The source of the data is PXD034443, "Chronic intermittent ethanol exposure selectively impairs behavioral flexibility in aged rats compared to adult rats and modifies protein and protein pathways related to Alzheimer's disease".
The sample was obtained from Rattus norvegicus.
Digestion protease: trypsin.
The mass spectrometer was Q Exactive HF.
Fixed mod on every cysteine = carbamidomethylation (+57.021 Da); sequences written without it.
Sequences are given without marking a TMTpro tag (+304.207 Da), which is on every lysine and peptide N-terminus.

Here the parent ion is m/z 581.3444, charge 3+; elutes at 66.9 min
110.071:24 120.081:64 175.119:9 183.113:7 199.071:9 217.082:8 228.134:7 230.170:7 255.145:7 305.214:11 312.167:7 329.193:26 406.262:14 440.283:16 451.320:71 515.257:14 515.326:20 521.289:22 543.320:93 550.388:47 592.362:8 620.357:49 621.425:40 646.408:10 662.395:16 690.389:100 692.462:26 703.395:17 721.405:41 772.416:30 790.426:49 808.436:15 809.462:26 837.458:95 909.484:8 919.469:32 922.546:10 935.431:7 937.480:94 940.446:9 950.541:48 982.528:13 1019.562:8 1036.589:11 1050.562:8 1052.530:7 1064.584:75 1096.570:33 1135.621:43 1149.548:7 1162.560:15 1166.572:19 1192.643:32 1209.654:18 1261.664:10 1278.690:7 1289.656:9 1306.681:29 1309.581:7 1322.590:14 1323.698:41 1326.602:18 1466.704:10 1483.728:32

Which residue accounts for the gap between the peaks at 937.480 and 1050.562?
The residue mass of leucine or isoleucine (L/I) is 113.084, which matches the gap of 113.082.

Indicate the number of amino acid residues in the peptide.
A total of 11 residues.

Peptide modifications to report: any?
No, there is none to report.

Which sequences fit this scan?
DTVTSELAAVK
Assignment confidence: 0.98

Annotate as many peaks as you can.
937.480 b6
451.320 y1
790.426 b5-H2O
620.357 b3
550.388 y2
721.405 b4
621.425 y3
1192.643 b9
919.469 b6-H2O
692.462 y4
521.289 b2
703.395 b4-H2O
808.436 b5
305.214 cleaved tag
909.484 a6
592.362 a3
1050.562 b7